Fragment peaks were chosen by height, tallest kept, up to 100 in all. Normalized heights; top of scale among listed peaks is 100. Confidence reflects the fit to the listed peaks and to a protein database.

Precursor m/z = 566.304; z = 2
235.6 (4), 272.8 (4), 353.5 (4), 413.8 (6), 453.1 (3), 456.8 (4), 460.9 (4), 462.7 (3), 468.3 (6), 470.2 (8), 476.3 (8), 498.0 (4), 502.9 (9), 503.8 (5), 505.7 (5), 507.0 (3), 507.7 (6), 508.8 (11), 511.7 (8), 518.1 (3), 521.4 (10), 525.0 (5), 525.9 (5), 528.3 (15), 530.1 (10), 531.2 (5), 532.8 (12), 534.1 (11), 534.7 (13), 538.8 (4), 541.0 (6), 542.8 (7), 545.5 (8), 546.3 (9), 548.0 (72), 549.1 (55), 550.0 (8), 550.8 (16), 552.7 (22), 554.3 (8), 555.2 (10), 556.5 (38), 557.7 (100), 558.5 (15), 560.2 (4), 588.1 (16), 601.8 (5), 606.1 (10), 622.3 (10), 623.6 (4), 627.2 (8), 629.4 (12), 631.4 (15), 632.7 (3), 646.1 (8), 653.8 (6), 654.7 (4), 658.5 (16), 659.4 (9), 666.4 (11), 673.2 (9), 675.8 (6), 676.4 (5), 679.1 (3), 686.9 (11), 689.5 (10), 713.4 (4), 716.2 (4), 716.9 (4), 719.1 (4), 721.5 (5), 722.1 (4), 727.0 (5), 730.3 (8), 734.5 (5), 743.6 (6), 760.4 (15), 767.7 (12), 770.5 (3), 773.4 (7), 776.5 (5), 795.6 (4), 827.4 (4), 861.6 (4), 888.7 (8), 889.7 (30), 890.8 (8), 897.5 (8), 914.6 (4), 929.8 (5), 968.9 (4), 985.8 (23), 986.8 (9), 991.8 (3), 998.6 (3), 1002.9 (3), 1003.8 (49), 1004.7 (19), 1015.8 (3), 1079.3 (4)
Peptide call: KNEESAALAAK
Confidence in the match: 0.99
Other possibilities: nothing close
Modifications: none
Intensity explained: 25%
Backbone bonds with an ion: 6 of 10
Organism: Selaginella moellendorffii
Residues the ladder does not order: S5-A7, L8-A9, A10-K11
Peak identities:
ion	m/z
parent-H2O++	557.7
y7	631.4
b7-NH3	713.4
b7	730.3
y8	760.4
y9	889.7
y9 isotope	890.8
b9-NH3	897.5
b9	914.6
y10	1003.8
y10 isotope	1004.7

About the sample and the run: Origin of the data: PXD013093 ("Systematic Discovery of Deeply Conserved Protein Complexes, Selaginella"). The sample analysed here came from Selaginella moellendorffii. Digestion enzyme: trypsin. What were the spectra measured on? Orbitrap Fusion Lumos. Expect fragment mass errors of up to 0.5 m/z.